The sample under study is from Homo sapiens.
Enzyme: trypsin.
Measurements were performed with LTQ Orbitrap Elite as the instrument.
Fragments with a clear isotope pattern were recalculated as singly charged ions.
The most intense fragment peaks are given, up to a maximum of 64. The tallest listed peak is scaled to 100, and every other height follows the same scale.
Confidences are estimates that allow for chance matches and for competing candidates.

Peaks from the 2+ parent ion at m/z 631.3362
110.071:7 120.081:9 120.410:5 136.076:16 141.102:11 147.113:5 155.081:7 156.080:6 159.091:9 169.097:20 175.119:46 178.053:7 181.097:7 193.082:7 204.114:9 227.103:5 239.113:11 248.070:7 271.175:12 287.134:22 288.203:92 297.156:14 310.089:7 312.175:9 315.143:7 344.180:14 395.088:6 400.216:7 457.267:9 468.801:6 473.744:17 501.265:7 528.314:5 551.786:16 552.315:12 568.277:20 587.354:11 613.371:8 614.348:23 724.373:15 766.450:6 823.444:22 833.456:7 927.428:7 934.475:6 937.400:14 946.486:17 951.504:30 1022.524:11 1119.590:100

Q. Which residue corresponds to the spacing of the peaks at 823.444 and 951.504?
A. The distance between the peaks is 128.060, which fits the residue mass of glutamine (Q), 128.059.

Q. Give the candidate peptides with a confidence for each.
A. AAPAQVRPPSPGN (very high, 99%)

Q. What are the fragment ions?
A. 287.134 (y3), 297.156 (internal PAQ), 551.786 (y11-NH3^2), 568.277 (y6), 724.373 (y7), 823.444 (y8), 934.475 (y9-NH3), 951.504 (y9), 1022.524 (y10), 1119.590 (y11)